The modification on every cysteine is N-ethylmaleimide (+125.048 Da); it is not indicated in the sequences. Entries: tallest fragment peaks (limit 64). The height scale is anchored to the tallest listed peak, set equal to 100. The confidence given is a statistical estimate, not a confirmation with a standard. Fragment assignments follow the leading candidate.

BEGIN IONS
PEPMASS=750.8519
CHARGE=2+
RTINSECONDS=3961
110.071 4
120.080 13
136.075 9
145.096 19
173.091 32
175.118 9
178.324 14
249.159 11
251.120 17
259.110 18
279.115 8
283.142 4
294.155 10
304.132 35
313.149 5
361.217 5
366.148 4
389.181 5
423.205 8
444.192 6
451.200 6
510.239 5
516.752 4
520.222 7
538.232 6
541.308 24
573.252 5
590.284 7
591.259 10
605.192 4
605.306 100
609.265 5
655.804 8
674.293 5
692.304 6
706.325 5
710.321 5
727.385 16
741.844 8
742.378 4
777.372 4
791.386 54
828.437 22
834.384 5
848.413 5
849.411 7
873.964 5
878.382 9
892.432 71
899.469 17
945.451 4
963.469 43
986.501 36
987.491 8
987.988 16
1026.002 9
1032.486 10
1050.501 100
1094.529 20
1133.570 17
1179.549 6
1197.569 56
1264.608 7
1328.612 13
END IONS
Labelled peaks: y1 175.118; y3 361.217; y5 605.306; y6 791.386; y7 892.432; y8 963.469; y9 1050.501; y10 1197.569; y11 1328.612; b2 173.091; b3 304.132; b4 451.200; b5 538.232; b6 609.265; b7 710.321; y5-CH4SO 541.308; y6-CH4SO 727.385; y7-CH4SO 828.437; y8-CH4SO 899.469; y8-H2O 945.451; y9-CH4SO 986.501; y9-H2O 1032.486; y9-H2O++ 516.752; y10-CH4SO 1133.570; y10-H2O 1179.549; y10-H2O++ 590.284; y11-CH4SO 1264.608; y11-H2O++ 655.804; b5-H2O 520.222; b6-H2O 591.259; b7-H2O 692.304; b8-H2O 878.382; a2 145.096; a4 423.205; a5 510.239; precursor-H2O++ 741.844; internal MF-CO 251.120; internal MF 279.115; internal MFS 366.148; Imm-F 120.080
Possible peptides:
1) TAMFSATWPM[+15.9949]SVR - very strong, 99%
PTMs: oxidation on M10
Formula: C66H101N17O19S2
Precursor error: -0.6 ppm
Explained intensity: 81%
Precursor neutral mass: 1499.689 Da
Stretches of unproven order: T1-A2, P9-M10, S11-V12

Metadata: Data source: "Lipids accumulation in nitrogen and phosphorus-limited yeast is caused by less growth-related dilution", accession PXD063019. Species in the dataset: Yarrowia lipolytica and Rhodotorula toruloides. Sample conditions: strain: IFO0880; material: cells; method: label-free data-dependent acquisition, Orbitrap Fusion Lumos. Proteins were proteolysed with trypsin. Acquired with HCD fragmentation.